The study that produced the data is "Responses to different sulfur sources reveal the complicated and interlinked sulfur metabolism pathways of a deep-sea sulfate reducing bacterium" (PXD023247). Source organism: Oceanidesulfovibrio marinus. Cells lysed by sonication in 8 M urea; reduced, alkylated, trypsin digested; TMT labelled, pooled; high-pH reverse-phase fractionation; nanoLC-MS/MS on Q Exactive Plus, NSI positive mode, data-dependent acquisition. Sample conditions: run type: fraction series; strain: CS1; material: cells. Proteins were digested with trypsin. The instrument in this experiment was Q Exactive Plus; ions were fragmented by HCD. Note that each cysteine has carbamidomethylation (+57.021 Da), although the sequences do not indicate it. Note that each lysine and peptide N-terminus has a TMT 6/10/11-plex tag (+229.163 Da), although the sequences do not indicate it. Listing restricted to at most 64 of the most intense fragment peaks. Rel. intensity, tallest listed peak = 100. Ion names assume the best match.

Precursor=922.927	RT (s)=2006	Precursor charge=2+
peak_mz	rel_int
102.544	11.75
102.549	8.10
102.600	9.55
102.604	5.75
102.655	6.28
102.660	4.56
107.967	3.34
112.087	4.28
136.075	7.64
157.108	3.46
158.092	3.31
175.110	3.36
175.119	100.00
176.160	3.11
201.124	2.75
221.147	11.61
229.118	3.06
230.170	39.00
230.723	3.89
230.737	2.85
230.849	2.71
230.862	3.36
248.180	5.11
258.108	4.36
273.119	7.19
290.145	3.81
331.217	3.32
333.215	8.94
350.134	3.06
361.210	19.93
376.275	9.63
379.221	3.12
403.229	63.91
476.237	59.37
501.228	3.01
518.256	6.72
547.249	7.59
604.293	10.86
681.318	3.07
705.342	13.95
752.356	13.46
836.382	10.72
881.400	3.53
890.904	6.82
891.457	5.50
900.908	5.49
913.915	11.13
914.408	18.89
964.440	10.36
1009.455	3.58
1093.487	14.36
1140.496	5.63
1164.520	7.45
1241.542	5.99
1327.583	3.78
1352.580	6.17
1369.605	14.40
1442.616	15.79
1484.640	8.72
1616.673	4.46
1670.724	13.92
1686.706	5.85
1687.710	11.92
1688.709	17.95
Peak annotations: 112.087 is Imm-R-NH3; 136.075 is Imm-Y; 157.108 is y1-H2O+; 158.092 is y1-NH3+; 175.119 is y1+; 201.124 is DL-CO internal; 229.118 is DL internal; 230.170 is tag ion; 258.108 is QE internal; 273.119 is y2-NH3+; 290.145 is y2+; 333.215 is a1+; 350.134 is AYD internal; 361.210 is b1+; 403.229 is y3+; 476.237 is b2+; 501.228 is y4-NH3+; 518.256 is y4+; 604.293 is b3+; 681.318 is y5+; 705.342 is b4+; 752.356 is y6+; 836.382 is b5+; 881.400 is y7+; 913.915 is prec-H2O++; 914.408 is prec-NH3++; 964.440 is b6+; 1009.455 is y8+; 1093.487 is b7+; 1140.496 is y9+; 1164.520 is b8+; 1241.542 is y10+; 1327.583 is b9+; 1352.580 is y11-NH3+; 1369.605 is y11+; 1442.616 is b10+; 1484.640 is y12+; 1670.724 is b12+
Suggested sequence: MDQTMQEAYDLDR (prob. 0.99)
Theoretical neutral mass: 1843.8283 Da
Explained intensity: 76%
Bond coverage: 12 of 12
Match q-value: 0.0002
Protein match: Taurine--pyruvate aminotransferase (DQK91_07535, A0A6P1ZJ40)
Protein positions: 1-13
Order not shown by the fragments: none